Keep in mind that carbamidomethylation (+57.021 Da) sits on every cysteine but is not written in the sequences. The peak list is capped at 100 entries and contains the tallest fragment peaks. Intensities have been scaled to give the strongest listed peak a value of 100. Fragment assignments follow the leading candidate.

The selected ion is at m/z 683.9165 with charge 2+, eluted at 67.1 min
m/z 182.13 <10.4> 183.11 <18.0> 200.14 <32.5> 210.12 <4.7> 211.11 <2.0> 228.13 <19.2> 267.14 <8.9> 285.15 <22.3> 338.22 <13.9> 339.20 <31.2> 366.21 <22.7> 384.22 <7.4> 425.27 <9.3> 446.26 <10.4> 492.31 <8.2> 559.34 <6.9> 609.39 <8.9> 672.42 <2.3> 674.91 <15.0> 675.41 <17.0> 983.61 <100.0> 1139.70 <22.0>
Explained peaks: 446.26 (y4), 559.34 (y5 +I), 672.42 (y6 +L), 983.61 (y9 +PTI), 492.31 (y9 2+), 1139.70 (y11 +GV), 228.13 (b2 +QV), 285.15 (b3 +G), 384.22 (b4 +V), 210.12 (b2-H2O), 211.11 (b2-NH3), 267.14 (b3-H2O), 366.21 (b4-H2O), 200.14 (a2), 674.91 (precursor-H2O 2+), 425.27 (internal PTIL), 609.39 (internal PTILIA), 675.41 (precursor-H2O 2+ iso1)
Likeliest peptide: QVGVPTILIALN(+0.98)K, very likely
Chemical formula: C63H111N15O18 | Calculated mass: 1365.8232 Da | Matched intensity: 81% | Residues the ladder does not order: Q1-V2, P5-I7, A10-K13

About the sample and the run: The digest was prepared with trypsin. The peptides were measured on Q Exactive HF.